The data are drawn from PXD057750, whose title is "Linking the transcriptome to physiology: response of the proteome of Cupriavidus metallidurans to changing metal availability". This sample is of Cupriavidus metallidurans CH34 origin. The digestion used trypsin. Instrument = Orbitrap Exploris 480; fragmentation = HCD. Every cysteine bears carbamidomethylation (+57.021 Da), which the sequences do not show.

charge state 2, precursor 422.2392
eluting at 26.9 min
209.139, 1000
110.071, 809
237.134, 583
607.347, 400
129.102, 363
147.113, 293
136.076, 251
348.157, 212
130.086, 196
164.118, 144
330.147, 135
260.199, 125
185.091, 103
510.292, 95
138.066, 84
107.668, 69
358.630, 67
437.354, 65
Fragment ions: 147.113 y(1) +K | 260.199 y(2) +L | 510.292 y(4) +SY | 607.347 y(5) +P | 237.134 b(2) +HV | 129.102 y(1)-H2O | 130.086 y(1)-NH3 | 209.139 a(2) | 185.091 internal-PS | 330.147 internal-PSY-H2O | 348.157 internal-PSY | 110.071 imm. H | 136.076 imm. Y
Leading candidate: HVPSYLK (confidence 99%)
Monoisotopic mass: 842.4650 Da
Precursor error: -1.4 ppm
Matched intensity: 91%
Backbone bonds with an ion: 4 of 6
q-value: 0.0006
Protein match: Glutathione-dependent peroxiredoxin (Rmet_3122, Q1LIN2)
Organism: Cupriavidus metallidurans